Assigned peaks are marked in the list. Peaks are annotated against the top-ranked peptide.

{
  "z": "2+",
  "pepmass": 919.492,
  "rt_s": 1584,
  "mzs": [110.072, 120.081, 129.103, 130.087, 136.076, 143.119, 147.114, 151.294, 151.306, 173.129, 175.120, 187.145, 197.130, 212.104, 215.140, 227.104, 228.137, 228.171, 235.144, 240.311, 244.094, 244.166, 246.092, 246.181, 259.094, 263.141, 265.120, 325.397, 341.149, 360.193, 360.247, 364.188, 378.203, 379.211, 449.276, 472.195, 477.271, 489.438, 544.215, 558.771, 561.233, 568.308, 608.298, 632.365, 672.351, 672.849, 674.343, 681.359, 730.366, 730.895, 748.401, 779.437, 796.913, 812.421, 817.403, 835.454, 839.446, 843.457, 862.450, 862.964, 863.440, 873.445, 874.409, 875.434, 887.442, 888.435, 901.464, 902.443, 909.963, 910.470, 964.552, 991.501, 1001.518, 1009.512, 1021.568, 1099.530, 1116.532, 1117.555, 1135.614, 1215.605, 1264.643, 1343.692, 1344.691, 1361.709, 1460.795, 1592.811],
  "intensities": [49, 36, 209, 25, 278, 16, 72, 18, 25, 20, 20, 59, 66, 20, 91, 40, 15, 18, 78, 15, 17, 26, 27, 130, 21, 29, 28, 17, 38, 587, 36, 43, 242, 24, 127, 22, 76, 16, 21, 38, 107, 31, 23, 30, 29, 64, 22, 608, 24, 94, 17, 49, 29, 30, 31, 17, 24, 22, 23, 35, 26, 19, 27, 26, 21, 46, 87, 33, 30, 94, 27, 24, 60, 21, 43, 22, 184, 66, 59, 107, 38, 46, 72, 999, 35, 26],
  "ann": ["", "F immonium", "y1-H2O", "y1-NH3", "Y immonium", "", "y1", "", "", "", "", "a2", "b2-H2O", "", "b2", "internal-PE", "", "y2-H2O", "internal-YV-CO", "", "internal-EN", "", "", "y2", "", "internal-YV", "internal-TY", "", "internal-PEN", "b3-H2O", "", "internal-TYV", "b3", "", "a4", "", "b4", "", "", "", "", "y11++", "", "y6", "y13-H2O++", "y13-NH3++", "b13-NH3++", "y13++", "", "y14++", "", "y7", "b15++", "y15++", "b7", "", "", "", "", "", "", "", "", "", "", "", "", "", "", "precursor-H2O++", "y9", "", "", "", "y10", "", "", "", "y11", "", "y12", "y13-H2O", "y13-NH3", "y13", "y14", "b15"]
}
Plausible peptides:
1. ITYVPENGGKFSALDVK | very strong
Modifications: none; Explained intensity: 76%; Protein match: Uncharacterized protein (MMP1029, Q6LYG2); Protein's organism: Methanococcus maripaludis

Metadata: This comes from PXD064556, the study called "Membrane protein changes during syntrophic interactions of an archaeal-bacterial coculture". Species listed for the study: Nitratidesulfovibrio vulgaris str. Hildenborough and Methanococcus maripaludis S2. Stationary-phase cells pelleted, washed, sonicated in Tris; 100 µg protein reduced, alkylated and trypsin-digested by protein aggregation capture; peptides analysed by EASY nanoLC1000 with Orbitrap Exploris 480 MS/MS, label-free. Experimental condition: treatment: monoculture; material: whole cells; medium: CCMA medium, anaerobic, 37 °C; time: stationary phase. The enzyme used for digestion was trypsin. Fragmentation by HCD; spectra measured on Orbitrap Exploris 480.